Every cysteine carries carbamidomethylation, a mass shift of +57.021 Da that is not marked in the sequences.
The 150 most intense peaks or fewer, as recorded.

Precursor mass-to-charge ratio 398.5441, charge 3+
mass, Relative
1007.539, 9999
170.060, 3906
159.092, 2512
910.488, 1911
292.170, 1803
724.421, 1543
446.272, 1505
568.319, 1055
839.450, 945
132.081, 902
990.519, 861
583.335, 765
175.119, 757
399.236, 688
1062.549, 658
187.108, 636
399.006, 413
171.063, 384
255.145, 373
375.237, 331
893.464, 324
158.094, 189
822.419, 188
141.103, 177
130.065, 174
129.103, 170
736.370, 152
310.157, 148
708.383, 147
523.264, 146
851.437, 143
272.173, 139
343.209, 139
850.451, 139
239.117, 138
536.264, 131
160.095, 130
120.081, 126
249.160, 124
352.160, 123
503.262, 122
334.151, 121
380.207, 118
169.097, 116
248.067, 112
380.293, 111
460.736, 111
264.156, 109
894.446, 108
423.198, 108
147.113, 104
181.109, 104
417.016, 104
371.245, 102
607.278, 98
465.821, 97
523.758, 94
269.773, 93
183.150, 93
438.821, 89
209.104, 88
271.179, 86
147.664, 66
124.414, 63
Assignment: WPADRPQAPR
Conf.: 0.99
Molecular formula: C53H80N18O14 | Error: +0.3 ppm | Share of listed intensity explained: 57% | Cleavages seen: 8 of 9 | Measured neutral mass: 1192.610 Da | Residues the ladder does not order: P6-Q7
Assigned peaks: internal PA-28 (141.103), y(1)-17 (158.094), W immonium (159.092), W immonium isotope (160.095), internal PA (169.097), y(1) (175.119), y(2)-17 (255.145), y(2) (272.173), y(3) (343.209), y(5) (568.319), y(6) (724.421), y(7)-17 (822.419), y(7) (839.450), y(8)-17 (893.464), y(8) (910.488), y(9)-17 (990.519), y(9) (1007.539)

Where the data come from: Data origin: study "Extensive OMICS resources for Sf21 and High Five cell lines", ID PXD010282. The study covers Spodoptera frugiperda and Trichoplusia ni. Recorded for this sample: strain: High Five; material: cells; extract: tryptic peptides, high pH reversed-phase prefractionated; method: MaxQuant Andromeda peak list, HCD FTMS. The peptides result from digestion with trypsin. The peak lists were processed by MaxQuant, which moves fragments of known charge to their 1+ m/z.